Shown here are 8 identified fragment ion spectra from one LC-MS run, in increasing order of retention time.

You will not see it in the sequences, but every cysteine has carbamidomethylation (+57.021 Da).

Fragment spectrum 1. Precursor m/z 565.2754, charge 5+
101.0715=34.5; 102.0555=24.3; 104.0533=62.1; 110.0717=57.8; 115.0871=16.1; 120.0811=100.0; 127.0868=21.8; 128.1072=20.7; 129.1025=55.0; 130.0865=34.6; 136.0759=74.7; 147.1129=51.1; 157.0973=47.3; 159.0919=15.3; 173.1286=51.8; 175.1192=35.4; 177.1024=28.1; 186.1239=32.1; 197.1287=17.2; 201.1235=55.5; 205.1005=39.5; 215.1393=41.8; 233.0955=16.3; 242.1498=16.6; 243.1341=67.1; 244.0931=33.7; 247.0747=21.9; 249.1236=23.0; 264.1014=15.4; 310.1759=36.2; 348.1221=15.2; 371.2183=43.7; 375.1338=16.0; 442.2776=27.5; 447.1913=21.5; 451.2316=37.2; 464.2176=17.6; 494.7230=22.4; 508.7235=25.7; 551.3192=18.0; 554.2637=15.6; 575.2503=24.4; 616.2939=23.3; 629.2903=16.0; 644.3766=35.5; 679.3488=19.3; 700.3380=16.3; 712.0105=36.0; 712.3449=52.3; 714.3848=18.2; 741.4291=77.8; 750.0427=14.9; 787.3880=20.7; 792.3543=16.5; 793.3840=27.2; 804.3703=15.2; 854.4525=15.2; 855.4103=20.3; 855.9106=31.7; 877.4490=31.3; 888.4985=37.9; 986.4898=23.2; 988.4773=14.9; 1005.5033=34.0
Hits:
1. VTMDQLSTVHHEMGHIQYYLQYK selected as M+1 (90%)
Modifications: none
Theoretical neutral mass: 2820.3364 Da
Intensity explained: 44%
Fragment matches: imm Y 136.0759, imm M 104.0533, imm H 110.0717, b_2 201.1235, y_1-H2O 129.1025, y_17^3 iso1 712.3449, a_2 173.1286, y_1 147.1129, y_2 310.1759, y_17^3 712.0105, y_1-NH3 130.0865, imm Q 101.0715, y_7 1005.5033, y_13^2 iso1 855.9106, y_6 877.4490, b_5 575.2503, imm E 102.0555, y_14^3 616.2939, b_4 447.1913, y_13^2 855.4103, y_5 714.3848, y_4 551.3192, internal-MDQ 375.1338, internal-TMD 348.1221, y_7-NH3 988.4773

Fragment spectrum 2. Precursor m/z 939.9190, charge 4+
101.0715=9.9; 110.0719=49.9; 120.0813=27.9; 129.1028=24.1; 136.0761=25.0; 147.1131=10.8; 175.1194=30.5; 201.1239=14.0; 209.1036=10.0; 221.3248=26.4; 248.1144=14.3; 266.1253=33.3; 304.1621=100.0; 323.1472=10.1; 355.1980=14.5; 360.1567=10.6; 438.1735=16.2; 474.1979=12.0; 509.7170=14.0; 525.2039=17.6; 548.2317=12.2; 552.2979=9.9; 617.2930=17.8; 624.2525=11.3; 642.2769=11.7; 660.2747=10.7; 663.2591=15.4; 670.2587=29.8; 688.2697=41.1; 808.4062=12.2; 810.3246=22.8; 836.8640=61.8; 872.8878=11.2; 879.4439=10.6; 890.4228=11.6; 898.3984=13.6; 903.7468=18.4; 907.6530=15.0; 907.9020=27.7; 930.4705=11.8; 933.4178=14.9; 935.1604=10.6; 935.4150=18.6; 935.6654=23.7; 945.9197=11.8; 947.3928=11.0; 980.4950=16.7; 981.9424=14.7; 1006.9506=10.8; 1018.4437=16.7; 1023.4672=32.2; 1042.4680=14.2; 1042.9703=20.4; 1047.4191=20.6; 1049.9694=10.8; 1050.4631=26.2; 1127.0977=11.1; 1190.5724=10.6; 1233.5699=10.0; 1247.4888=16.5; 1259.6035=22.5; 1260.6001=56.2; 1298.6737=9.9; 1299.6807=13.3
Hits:
1. GAHGDSYPFDGPGNTLAHAFAPGTGLGGDAHFDEDER selected as M+1 (90%)
Modifications: none
Theoretical neutral mass: 3754.6309 Da
Intensity explained: 70%
Fragment matches: y_2 304.1621, y_16^2 836.8640, imm H 110.0719, b_7 688.2697, b_3 266.1253, y_30^3 1023.4672, y_1 175.1194, b_7-H2O 670.2587, imm F 120.0813, y_35^4 iso1 907.9020, y_20^2 iso1 1050.4631, imm Y 136.0761, parent-NH3^4 iso1 935.6654, y_6 810.3246, b_10 1047.4191, b_21^2 iso1 1042.9703, parent-NH3^4 935.4150, y_27^3 903.7468, b_6 525.2039, y_11 1247.4888, b_5 438.1735, y_5 663.2591, y_35^4 907.6530, b_19^2 933.4178, b_3-H2O 248.1144, b_21^2 1042.4680, y_8^2 509.7170, y_4 548.2317, y_7^2 474.1979, y_18^2 945.9197, y_11^2 624.2525, y_7 947.3928, b_20^2 1006.9506, y_20^2 1049.9694, a_7 660.2747, internal-PFD 360.1567, parent-H2O^4 935.1604, b_4 323.1472, internal-AH 209.1036, a_2 101.0715

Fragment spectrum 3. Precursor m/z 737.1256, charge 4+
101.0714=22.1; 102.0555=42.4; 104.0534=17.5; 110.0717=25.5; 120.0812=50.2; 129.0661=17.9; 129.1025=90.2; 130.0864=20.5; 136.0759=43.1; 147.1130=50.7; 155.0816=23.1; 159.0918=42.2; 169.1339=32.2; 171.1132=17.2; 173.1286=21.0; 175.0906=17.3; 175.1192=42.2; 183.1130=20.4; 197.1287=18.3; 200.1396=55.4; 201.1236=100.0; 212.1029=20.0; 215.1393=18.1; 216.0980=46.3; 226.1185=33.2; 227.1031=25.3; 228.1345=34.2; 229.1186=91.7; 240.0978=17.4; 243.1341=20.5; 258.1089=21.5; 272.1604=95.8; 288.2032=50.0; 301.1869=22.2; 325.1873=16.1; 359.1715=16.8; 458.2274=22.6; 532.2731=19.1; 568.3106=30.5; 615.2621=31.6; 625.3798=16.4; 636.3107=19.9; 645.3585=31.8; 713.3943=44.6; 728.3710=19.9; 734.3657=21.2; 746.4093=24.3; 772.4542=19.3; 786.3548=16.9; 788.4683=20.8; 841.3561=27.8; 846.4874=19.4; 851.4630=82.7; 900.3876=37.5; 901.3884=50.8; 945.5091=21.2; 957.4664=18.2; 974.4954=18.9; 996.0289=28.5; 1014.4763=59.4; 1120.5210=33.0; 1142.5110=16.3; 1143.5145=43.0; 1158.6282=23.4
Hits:
1. VEEQEPELTSTPNFVVEVIKNDDGKK selected as M+1 (90%)
Modifications: none
Theoretical neutral mass: 2943.4713 Da
Intensity explained: 32%
Fragment matches: a_2 201.1236, b_2 229.1186, y_1-H2O 129.1025, y_15^2 851.4630, y_1 147.1130, imm F 120.0812, imm E 102.0555, b_5 615.2621, y_18^2 996.0289, b_7 841.3561, imm Q 101.0714, y_17^2 945.5091, y_1-NH3 130.0864, internal-PNF 359.1715

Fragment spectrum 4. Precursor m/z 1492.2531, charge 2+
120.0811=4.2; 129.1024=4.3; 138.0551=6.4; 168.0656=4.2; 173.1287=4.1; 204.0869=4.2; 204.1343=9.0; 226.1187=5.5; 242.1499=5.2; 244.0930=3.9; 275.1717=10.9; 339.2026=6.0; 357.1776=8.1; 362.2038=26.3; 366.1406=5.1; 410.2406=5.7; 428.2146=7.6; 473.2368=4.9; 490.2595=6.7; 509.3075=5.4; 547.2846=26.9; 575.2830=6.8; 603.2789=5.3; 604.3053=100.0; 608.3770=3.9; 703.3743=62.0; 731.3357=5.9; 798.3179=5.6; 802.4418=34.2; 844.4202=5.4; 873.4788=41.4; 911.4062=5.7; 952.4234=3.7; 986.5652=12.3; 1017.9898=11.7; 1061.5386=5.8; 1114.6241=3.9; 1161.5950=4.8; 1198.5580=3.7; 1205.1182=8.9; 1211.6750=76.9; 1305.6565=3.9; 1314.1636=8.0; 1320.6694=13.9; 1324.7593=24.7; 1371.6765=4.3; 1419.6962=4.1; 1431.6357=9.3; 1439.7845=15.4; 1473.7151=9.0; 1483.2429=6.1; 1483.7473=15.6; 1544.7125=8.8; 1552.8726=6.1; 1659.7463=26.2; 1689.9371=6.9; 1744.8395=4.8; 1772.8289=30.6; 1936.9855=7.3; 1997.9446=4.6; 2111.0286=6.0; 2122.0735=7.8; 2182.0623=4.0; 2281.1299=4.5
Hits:
1. LQDAFSSIGQSCHLDLPQIAVVGGQSAGK (99%)
Modifications: only the fixed ones
Theoretical neutral mass: 2982.4869 Da
Error: +1.6 ppm
Intensity explained: 89%
Fragment matches: y_7 604.3053, y_13 1211.6750, y_8 703.3743, y_10 873.4788, y_9 802.4418, b_16 1772.8289, y_6 547.2846, y_4 362.2038, b_15 1659.7463, y_14 1324.7593, parent-NH3^2 1483.7473, y_15 1439.7845, y_11 986.5652, y_3 275.1717, b_13 1431.6357, y_2 204.1343, y_24^2 1205.1182, b_14 1544.7125, b_3 357.1776, y_26^2 1314.1636, y_21 2122.0735, b_4 428.2146, y_19 1936.9855, y_17 1689.9371, b_5 575.2830, y_5 490.2595, y_16 1552.8726, parent-H2O^2 1483.2429, b_19 2111.0286, internal-LPQ 339.2026, b_7-H2O 731.3357, y_21^2 1061.5386, internal-PQIA 410.2406, internal-PQ 226.1187, b_8-H2O 844.4202, internal-PQIAV 509.3075, b_2 242.1499, y_5-NH3 473.2368, a_16 1744.8395, y_23^2 1161.5950, b_18 1997.9446, b_21 2281.1299, y_1-H2O 129.1024, y_27^2 1371.6765, imm F 120.0811, b_20 2182.0623, internal-PQIAVV 608.3770, y_26-NH3^2 1305.6565, internal-QD 244.0930, y_12 1114.6241

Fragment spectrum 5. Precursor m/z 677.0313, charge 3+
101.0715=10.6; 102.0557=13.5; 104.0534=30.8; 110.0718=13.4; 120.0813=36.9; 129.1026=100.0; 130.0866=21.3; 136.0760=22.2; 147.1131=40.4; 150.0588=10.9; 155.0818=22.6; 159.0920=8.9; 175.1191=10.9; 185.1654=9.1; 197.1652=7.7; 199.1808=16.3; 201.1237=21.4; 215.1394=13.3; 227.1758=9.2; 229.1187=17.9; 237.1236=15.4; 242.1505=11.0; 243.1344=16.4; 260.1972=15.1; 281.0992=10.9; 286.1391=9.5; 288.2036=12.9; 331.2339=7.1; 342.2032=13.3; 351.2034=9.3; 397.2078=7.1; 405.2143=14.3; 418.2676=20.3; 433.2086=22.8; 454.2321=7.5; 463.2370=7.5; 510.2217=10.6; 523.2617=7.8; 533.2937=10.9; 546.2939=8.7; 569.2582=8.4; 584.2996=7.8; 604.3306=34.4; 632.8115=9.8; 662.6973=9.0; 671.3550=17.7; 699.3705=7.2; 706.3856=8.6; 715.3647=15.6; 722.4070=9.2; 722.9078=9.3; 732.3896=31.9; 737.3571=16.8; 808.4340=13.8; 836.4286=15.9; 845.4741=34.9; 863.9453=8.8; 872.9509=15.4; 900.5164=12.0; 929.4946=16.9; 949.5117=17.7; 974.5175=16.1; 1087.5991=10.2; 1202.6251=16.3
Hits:
1. (+43.01)-KLEGDLKDLELQADSAIK (99%)
Modifications: carbamylation on the N-terminus
Theoretical neutral mass: 2028.0739 Da
Error: -0.9 ppm
Intensity explained: 60%
Fragment matches: y_1-H2O 129.1026, y_1 147.1131, y_8 845.4741, y_6 604.3306, y_7 732.3896, y_4-NH3^2 201.1237, y_1-NH3 130.0866, y_4 418.2676, internal-DL 229.1187, parent-NH3^3 671.3550, y_17^2 929.4946, internal-LE 243.1344, y_11 1202.6251, y_9 974.5175, y_7-NH3 715.3647, y_16^2 872.9509, y_2 260.1972, y_15^2 808.4340, imm E 102.0557, internal-LE-CO 215.1394, internal-LQ 242.1505, y_5 533.2937, imm Q 101.0715, y_10 1087.5991, internal-GDL 286.1391, y_13^2 iso1 722.9078, y_13^2 722.4070, y_16-H2O^2 863.9453, b_5-NH3 569.2582, b_10-NH3^2 584.2996, b_8-NH3^2 463.2370, b_4-NH3 454.2321, b_6 699.3705, y_3 331.2339, b_3-NH3 397.2078

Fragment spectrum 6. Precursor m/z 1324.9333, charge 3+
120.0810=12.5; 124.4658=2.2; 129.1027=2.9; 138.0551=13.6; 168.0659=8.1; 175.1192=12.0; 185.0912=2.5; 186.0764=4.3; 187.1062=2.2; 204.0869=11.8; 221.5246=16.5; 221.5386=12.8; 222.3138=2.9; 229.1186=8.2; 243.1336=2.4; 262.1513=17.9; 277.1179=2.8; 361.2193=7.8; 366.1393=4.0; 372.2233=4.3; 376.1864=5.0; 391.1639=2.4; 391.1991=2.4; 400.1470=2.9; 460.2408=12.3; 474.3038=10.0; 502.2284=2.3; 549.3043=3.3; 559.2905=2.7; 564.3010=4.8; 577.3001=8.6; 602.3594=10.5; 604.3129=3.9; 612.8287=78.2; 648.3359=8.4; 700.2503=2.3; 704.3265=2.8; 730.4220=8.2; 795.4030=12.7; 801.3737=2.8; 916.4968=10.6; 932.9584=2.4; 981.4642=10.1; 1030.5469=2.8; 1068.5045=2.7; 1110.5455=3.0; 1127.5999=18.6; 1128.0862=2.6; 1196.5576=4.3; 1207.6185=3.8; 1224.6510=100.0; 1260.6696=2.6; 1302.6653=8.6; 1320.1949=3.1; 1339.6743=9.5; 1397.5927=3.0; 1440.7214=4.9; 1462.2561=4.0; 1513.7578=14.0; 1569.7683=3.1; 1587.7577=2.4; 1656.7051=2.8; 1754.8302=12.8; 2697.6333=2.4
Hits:
1. KFDSVAFGESQSEDEQFENDLETDPPNWQQLVSR selected as M+1 (85%)
Modifications: none
Theoretical neutral mass: 3970.7769 Da
Intensity explained: 69%
Fragment matches: y_10 1224.6510, y_10^2 612.8287, y_9 1127.5999, y_2 262.1513, b_7 795.4030, imm F 120.0810, y_1 175.1192, y_7 916.4968, y_5 602.3594, b_9 981.4642, y_4 474.3038, y_11 1339.6743, b_5 577.3001, b_6 648.3359, y_6 730.4220, internal-DL 229.1186, y_3 361.2193, y_12 1440.7214, y_9^2 564.3010, b_11 1196.5576, y_10-NH3^2 604.3129, y_10-NH3 1207.6185, a_5 549.3043, y_13 1569.7683, internal-FE 277.1179, y_8 1030.5469, b_15 1656.7051, b_10 1068.5045, b_5-H2O 559.2905, internal-FEN 391.1639, internal-LE 243.1336, b_3 391.1991, internal-SV 187.1062

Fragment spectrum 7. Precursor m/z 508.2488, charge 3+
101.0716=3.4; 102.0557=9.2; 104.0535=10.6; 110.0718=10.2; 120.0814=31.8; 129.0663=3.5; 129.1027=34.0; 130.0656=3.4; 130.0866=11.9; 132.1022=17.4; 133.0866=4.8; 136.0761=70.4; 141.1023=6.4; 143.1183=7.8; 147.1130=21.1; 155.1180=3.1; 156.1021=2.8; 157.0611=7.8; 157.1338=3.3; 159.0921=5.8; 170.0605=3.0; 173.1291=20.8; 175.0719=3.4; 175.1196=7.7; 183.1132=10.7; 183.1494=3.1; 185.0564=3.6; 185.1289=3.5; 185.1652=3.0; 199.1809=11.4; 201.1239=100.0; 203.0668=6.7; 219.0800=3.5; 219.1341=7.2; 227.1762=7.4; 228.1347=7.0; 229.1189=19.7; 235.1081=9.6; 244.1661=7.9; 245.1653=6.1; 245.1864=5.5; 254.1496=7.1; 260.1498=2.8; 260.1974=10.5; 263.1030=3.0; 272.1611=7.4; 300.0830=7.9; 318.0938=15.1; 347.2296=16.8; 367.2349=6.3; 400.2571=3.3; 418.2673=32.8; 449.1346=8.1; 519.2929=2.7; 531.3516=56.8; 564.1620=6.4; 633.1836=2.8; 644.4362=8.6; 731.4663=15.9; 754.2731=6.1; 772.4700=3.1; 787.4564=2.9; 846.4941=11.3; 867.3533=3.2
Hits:
1. DLN(+0.98)SDMDSILASLK (99%)
Modifications: deamidation on N3
Theoretical neutral mass: 1521.7232 Da
Error: +0.9 ppm
Intensity explained: 58%
Fragment matches: a_2 201.1239, y_5 531.3516, y_1-H2O 129.1027, y_4 418.2673, y_1 147.1130, b_2 229.1189, y_3 347.2296, y_7 731.4663, internal-N(+0.98)SD 318.0938, y_1-NH3 130.0866, internal-IL-CO 199.1809, y_8 846.4941, imm M 104.0535, y_2 260.1974, y_6 644.4362, internal-N(+0.98)SDM 449.1346, internal-N(+0.98)SD-H2O 300.0830, internal-LAS 272.1611, internal-IL 227.1762, internal-LAS-H2O 254.1496, internal-N(+0.98)S 203.0668, internal-N(+0.98)S-H2O 185.0564, internal-LA 185.1289, internal-N(+0.98)S-CO 175.0719, y_4-H2O 400.2571, internal-LA-CO 157.1338

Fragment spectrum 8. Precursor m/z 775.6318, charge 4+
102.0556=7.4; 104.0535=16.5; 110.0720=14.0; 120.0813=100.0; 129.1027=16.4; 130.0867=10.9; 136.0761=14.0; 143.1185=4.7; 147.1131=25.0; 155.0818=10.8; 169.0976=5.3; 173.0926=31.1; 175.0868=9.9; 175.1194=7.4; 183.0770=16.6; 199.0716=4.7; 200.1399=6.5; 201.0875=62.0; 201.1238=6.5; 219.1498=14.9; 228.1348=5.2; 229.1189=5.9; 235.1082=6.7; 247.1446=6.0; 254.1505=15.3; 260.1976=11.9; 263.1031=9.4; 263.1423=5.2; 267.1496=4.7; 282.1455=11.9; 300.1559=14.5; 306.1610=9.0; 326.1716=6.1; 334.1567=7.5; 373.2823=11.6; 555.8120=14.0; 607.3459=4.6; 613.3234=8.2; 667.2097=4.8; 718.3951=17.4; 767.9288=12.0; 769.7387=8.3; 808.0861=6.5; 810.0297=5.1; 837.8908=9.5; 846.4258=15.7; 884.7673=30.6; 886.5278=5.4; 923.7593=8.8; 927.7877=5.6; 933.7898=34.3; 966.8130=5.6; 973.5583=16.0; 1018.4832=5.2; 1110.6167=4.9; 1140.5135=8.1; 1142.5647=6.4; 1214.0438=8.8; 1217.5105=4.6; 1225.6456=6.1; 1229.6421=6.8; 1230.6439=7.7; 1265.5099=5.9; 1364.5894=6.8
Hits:
1. EAVFDDDMEQLRDVPIDHSDLVADLLK selected as M+1 (90%)
Modifications: none
Theoretical neutral mass: 3097.4914 Da
Intensity explained: 74%
Fragment matches: imm F 120.0813, b_2 201.0875, y_24^3 933.7898, a_2 173.0926, y_23^3 884.7673, y_1 147.1131, y_13^2 718.3951, b_2-H2O 183.0770, imm M 104.0535, y_1-H2O 129.1027, y_9 973.5583, y_22^3 846.4258, internal-VF-CO 219.1498, b_3 300.1559, imm H 110.0720, y_10^2 555.8120, y_14^2 767.9288, b_3-H2O 282.1455, y_2 260.1976, y_3 373.2823, y_1-NH3 130.0867, internal-FD 263.1031, y_20^3 769.7387, y_11^2 613.3234, a_1 102.0556, internal-FD-CO 235.1082, y_21^3 808.0861, internal-ID-CO 201.1238, y_11 1225.6456, internal-PID 326.1716, internal-VF 247.1446, internal-ID 229.1189, y_25^3 966.8130, y_8 886.5278, y_10 1110.6167

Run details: Sample: Homo sapiens. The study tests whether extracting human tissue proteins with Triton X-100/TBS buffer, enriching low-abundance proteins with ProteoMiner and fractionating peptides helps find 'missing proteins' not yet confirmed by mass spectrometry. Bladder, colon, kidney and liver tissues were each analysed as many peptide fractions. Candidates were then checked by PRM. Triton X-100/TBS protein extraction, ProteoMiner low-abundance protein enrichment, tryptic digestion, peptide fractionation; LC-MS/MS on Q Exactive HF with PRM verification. Experimental condition: material: kidney tissue; method: LC-MS/MS, Q Exactive HF. The proteins were cleaved with trypsin. The spectra were recorded with HCD fragmentation.